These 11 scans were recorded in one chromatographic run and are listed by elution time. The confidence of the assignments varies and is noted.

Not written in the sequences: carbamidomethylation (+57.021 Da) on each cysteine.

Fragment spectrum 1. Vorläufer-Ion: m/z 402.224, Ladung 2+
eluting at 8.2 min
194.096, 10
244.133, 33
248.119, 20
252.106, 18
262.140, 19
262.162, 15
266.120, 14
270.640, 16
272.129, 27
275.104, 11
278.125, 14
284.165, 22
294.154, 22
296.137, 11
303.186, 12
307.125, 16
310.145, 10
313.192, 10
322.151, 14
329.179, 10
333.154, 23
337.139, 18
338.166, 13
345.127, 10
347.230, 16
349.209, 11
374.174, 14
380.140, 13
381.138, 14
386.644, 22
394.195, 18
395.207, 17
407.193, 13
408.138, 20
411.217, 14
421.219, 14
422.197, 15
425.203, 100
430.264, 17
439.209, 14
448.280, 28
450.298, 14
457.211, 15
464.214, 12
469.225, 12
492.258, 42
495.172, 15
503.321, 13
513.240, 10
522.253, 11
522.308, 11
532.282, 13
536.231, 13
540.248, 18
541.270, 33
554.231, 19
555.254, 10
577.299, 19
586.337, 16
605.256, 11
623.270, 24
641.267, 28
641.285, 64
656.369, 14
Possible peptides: no peptide assigned

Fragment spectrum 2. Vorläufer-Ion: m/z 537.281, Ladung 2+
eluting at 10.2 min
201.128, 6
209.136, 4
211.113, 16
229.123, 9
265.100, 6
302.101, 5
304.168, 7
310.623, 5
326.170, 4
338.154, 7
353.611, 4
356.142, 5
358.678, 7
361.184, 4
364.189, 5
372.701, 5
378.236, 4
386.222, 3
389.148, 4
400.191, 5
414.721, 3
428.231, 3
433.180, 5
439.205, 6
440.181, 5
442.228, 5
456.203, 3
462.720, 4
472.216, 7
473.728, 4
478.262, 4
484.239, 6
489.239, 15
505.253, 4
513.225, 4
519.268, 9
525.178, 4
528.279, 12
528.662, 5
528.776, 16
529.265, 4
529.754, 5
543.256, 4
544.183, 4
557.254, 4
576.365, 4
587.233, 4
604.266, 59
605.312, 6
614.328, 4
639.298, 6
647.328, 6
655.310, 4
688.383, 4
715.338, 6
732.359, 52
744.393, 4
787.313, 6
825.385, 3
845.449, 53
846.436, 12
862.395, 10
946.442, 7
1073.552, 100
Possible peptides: {"EVLKDQEGR": "90%"}
Bonds covered: 5 of 8
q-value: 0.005
Assigned peaks:
- 1073.55: precursor+
- 604.27: y5+
- 845.45: y7+
- 732.36: y6+
- 528.78: precursor-H2O++ isotope
- 489.24: y4+
- 528.28: precursor-H2O++
- 472.22: y4-NH3+
- 715.34: y6-NH3+
- 587.23: y5-NH3+
- 361.18: y3+

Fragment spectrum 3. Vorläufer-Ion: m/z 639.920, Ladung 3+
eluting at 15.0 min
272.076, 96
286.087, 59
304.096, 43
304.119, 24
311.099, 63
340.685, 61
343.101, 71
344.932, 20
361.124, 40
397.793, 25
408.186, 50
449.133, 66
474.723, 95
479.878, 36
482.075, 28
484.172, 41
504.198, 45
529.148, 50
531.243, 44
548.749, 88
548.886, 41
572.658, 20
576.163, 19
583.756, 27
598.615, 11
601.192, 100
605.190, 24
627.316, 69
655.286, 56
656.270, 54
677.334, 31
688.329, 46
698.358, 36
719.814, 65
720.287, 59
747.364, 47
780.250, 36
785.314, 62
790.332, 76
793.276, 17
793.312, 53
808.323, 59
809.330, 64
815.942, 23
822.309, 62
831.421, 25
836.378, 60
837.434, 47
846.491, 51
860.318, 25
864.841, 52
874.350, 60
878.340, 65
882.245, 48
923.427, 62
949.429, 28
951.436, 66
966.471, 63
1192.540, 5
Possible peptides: not identified

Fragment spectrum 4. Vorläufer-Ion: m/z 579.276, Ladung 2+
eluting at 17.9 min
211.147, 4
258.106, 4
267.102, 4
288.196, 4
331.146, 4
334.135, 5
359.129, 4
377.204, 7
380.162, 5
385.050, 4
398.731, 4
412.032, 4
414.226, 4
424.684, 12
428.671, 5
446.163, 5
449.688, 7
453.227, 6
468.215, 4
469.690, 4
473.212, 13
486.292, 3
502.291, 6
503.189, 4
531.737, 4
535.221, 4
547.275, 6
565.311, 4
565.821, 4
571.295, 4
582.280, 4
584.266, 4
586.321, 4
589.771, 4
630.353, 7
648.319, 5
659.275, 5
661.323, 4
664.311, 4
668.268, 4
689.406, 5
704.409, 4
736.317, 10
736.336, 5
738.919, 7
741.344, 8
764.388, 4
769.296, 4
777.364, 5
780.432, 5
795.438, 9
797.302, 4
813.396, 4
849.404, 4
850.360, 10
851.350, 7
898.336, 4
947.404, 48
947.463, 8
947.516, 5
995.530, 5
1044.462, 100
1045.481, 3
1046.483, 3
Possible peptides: not identified

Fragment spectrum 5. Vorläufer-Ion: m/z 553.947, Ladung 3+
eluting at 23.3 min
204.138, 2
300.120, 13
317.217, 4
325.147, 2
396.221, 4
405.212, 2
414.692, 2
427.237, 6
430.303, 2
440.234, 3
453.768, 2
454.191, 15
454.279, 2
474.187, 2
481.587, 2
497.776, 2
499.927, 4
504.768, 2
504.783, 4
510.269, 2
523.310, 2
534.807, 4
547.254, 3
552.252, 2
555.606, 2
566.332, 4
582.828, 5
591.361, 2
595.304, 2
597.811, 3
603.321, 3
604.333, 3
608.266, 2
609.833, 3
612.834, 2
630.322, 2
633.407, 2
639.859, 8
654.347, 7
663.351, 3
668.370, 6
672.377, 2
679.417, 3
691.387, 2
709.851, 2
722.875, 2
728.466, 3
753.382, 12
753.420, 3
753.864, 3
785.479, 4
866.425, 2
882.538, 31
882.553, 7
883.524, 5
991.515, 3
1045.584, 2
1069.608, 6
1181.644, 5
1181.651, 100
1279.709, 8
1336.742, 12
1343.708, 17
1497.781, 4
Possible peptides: not identified

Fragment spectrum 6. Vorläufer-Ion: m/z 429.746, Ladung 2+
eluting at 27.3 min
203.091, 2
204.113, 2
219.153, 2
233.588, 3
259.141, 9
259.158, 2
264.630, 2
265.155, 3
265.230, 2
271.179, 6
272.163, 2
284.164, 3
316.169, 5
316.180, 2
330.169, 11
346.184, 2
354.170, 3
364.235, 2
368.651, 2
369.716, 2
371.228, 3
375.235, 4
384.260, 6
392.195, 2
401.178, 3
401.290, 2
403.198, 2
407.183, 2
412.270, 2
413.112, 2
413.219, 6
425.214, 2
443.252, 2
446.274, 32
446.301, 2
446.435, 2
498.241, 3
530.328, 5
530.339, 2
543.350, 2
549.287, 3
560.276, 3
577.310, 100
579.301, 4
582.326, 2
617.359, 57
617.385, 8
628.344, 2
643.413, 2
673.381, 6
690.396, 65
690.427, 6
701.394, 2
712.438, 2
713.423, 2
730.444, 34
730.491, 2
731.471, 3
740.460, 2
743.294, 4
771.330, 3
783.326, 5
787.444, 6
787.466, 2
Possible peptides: {"APIMAVTR": "90%"}
Bonds covered: 5 of 7
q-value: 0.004
Assigned peaks:
- 577.31: y5+
- 690.40: y6+
- 446.27: y4+
- 259.14: y2-NH3+
- 787.44: y7+
- 673.38: y6-NH3+
- 413.22: b4+
- 316.17: int. IMA
- 375.24: y3+
- 560.28: y5-NH3+
- 403.20: int. MAVT

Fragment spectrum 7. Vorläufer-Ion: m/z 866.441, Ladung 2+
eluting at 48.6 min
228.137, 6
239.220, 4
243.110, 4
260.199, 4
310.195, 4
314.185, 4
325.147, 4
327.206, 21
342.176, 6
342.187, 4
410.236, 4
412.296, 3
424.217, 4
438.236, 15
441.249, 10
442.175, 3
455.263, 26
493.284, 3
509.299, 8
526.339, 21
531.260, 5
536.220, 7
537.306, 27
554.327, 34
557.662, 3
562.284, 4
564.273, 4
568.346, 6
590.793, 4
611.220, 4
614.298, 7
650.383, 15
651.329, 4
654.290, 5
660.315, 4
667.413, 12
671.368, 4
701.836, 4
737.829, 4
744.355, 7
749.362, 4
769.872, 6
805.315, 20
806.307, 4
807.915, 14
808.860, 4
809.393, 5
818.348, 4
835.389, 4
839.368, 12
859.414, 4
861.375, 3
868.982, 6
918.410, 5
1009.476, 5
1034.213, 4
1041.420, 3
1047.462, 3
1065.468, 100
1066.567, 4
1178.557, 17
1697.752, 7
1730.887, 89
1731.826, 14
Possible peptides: no reliable match

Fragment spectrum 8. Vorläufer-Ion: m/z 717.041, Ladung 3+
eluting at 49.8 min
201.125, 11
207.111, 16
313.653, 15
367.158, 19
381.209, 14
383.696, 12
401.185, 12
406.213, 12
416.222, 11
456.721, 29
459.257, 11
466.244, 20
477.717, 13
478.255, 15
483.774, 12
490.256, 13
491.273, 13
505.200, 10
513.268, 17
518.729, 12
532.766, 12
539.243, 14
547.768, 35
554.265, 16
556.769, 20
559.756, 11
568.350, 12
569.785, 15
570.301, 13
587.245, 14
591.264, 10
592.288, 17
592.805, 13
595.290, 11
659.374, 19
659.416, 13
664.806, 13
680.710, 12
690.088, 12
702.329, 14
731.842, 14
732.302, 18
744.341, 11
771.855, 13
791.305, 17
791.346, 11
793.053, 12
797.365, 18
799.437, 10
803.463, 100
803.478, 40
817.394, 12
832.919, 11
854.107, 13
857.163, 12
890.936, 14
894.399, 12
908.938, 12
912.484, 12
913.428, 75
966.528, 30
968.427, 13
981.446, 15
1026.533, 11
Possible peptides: {"KHEALMSDLSAYGSSIQALK": "70%"}
Assigned peaks:
- 803.46: y8+
- 547.77: b10-H2O++
- 966.53: y9+
- 456.72: b8++
- 556.77: b10++
- 466.24: b4+
- 592.29: b11++
- 702.33: b13++
- 659.42: y6+
- 664.81: b12-H2O++
- 483.77: y9++
- 894.40: b8-H2O+

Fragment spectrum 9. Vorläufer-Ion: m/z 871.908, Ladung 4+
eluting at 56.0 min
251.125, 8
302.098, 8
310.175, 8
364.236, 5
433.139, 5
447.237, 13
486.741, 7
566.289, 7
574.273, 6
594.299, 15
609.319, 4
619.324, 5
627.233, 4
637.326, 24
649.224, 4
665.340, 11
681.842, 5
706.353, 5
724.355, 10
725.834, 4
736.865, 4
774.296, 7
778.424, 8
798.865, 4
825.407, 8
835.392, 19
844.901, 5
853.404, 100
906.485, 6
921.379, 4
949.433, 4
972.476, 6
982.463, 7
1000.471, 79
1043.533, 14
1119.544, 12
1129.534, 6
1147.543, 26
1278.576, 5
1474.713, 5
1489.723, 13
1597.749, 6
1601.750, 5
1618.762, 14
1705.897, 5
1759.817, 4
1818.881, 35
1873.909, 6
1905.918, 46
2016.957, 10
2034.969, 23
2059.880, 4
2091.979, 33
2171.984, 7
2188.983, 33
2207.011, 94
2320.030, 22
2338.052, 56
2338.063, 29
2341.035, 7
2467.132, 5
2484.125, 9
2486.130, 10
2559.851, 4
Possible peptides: none found

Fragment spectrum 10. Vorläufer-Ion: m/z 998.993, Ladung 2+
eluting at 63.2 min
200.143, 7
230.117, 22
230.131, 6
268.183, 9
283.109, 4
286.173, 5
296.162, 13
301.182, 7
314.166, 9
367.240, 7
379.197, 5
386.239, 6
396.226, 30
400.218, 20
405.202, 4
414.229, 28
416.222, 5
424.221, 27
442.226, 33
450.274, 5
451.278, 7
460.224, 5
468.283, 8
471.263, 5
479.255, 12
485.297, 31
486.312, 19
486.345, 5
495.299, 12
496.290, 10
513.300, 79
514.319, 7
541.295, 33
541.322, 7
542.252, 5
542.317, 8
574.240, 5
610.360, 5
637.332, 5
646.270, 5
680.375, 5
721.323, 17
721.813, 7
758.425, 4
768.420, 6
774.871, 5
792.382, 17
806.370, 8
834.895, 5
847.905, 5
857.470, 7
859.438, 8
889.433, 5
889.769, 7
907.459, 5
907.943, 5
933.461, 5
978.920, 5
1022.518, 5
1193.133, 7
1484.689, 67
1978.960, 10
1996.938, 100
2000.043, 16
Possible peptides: not identified

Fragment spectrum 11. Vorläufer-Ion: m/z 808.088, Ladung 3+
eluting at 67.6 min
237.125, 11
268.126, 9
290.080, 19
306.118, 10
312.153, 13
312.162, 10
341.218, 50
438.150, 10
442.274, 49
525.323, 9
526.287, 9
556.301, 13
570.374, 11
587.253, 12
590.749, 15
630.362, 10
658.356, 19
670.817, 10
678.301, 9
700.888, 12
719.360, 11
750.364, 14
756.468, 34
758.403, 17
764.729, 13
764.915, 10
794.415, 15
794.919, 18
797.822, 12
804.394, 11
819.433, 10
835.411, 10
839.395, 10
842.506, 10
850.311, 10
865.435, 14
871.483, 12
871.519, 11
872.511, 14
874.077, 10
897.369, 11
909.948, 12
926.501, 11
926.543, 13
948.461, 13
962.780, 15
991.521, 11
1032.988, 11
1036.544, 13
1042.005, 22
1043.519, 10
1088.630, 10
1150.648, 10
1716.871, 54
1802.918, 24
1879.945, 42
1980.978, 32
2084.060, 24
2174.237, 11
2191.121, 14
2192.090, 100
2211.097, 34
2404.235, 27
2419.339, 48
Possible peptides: {"LVQTTYECLMQAIDSVKPGIR": "90%"}
Bonds covered: 9 of 20
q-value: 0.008
Assigned peaks:
- 2192.09: y19-H2O+
- 1716.87: y15+
- 341.22: b3+
- 442.27: b4+
- 1879.95: y16+
- 756.47: y7+
- 1980.98: b17+
- 794.92: y14++ isotope
- 794.42: y14++
- 871.48: y8+
- 1032.99: y18-NH3++
- 570.37: y5+
- 835.41: b7+
- 526.29: b5-NH3+

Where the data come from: Sample conditions: extract: PBS wash with protease inhibitors. The protease here was trypsin. Acquisition instrument: timsTOF Pro.